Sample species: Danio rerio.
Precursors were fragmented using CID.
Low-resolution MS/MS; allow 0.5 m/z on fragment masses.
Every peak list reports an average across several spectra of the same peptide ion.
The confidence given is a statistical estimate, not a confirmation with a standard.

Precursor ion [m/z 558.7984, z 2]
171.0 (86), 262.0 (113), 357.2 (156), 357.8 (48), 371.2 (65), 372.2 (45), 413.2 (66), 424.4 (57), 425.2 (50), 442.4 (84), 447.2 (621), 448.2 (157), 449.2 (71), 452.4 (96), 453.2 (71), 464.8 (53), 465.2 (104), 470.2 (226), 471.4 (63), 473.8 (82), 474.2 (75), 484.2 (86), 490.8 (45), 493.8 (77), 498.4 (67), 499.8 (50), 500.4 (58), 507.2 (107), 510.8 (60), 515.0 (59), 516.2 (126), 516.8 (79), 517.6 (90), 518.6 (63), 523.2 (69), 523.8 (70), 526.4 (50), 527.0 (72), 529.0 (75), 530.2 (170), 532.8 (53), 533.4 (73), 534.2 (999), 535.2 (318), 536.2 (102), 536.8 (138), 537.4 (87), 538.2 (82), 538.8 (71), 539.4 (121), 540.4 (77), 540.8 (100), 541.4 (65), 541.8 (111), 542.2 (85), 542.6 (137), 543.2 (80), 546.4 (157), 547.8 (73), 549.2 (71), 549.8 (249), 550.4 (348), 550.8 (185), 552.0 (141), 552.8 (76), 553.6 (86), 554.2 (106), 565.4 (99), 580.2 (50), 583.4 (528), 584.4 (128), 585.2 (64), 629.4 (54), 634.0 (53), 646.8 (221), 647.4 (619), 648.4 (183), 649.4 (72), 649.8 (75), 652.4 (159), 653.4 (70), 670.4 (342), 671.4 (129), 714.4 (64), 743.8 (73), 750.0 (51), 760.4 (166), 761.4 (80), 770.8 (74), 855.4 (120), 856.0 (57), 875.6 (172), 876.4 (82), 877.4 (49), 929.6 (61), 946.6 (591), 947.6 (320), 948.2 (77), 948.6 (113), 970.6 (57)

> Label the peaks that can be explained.
171.0: b(2), 357.2: b(4), 447.2: y(4), 448.2: y(4) iso1, 470.2: b(5), 471.4: b(5) iso1, 473.8: y(9)++, 534.2: y(5), 535.2: y(5) iso1, 549.8: precursor-H2O++, 565.4: b(6)-H2O, 583.4: b(6), 584.4: b(6) iso1, 629.4: y(6)-H2O, 647.4: y(6), 648.4: y(6) iso1, 652.4: b(7)-H2O, 653.4: b(7)-H2O iso1, 670.4: b(7), 671.4: b(7) iso1, 760.4: y(7), 761.4: y(7) iso1, 855.4: b(9), 875.6: y(8), 876.4: y(8) iso1, 946.6: y(9), 947.6: y(9) iso1, 970.6: b(10)

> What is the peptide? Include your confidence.
* AVADLLSGQDK 0.99